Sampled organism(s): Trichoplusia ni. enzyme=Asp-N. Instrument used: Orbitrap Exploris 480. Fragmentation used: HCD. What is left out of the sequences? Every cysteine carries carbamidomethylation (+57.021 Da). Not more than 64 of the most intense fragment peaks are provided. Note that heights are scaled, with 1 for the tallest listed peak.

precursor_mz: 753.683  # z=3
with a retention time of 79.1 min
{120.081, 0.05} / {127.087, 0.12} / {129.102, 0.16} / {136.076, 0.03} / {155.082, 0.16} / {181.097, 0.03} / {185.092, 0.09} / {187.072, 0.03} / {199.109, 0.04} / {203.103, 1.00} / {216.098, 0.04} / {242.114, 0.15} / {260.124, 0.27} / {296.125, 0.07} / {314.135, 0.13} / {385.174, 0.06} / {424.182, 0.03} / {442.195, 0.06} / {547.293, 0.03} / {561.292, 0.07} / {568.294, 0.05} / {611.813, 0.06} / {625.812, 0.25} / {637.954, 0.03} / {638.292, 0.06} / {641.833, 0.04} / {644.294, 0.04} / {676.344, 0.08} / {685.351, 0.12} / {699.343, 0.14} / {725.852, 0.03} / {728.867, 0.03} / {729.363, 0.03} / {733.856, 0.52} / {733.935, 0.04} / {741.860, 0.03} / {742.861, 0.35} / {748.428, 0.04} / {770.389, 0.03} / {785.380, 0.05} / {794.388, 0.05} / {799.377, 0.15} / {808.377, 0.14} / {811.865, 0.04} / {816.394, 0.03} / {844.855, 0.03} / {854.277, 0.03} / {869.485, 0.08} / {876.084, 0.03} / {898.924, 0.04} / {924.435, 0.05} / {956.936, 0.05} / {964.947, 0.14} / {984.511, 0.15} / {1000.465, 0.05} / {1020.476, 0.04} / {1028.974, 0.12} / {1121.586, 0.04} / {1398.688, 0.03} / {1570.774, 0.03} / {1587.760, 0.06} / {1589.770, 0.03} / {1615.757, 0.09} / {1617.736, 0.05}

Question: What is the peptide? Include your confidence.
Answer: DQRVVTGLDHEFSMPTDAGPS 99%

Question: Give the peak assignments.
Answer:
120.081  imm F
127.087  GP-CO internal
155.082  GP internal
181.097  PT-H2O internal
185.092  y2-H2O
187.072  DA internal
199.109  PT internal
203.103  y2
216.098  a2
242.114  y3-H2O
260.124  y3
296.125  PTD-H2O internal
314.135  PTD internal
385.174  PTDA internal
442.195  PTDAG internal
561.292  b10++
625.812  b11++
644.294  y7
699.343  b12++
733.856  b13-H2O++
742.861  b13++
799.377  b14-H2O++
808.377  b14++
869.485  b8
898.924  b16-NH3++
964.947  b17++
984.511  b9
1000.465  b18++
1028.974  b19++
1587.760  a14
1615.757  b14

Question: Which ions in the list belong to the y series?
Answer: y2, y3 and y7.

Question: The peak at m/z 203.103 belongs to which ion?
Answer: m/z 203.103 is due to y2, that is, the last 2 residues (PS), charge 1+.

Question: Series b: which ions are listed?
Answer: b8, b9, b10, b11, b12, b13, b14, b17, b18 and b19.